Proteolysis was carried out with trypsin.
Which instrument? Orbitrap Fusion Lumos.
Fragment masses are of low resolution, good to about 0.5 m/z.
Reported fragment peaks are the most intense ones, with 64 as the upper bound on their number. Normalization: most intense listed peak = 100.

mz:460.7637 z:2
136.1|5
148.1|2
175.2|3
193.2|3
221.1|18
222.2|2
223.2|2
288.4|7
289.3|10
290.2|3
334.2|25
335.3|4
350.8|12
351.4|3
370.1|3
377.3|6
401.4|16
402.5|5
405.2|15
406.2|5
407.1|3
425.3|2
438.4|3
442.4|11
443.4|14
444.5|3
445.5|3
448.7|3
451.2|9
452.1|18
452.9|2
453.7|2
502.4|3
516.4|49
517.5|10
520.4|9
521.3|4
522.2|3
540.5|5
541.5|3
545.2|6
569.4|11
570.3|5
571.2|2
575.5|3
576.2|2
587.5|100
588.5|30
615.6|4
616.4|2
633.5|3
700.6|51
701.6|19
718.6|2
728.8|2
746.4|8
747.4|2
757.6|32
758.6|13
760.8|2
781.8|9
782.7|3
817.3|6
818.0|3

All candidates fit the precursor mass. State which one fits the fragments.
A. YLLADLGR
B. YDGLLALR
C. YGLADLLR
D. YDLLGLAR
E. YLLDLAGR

C
Totals of matched b and y ions: 4 for A, 5 for B, 14 for C, 3 for D and 3 for E.

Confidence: 99%
Annotation: 175.2 = y1 | 193.2 = a2 | 221.1 = b2 | 288.4 = y2 | 334.2 = b3 | 350.8 = y6^2+ | 401.4 = y3 | 402.5 = y3 isotope | 405.2 = b4 | 406.2 = b4 isotope | 452.1 = precursor-H2O^2+ | 502.4 = b5-H2O | 516.4 = y4 | 517.5 = y4 isotope | 520.4 = b5 | 521.3 = b5 isotope | 569.4 = y5-H2O | 587.5 = y5 | 588.5 = y5 isotope | 615.6 = b6-H2O | 633.5 = b6 | 700.6 = y6 | 701.6 = y6 isotope | 746.4 = b7 | 747.4 = b7 isotope | 757.6 = y7 | 758.6 = y7 isotope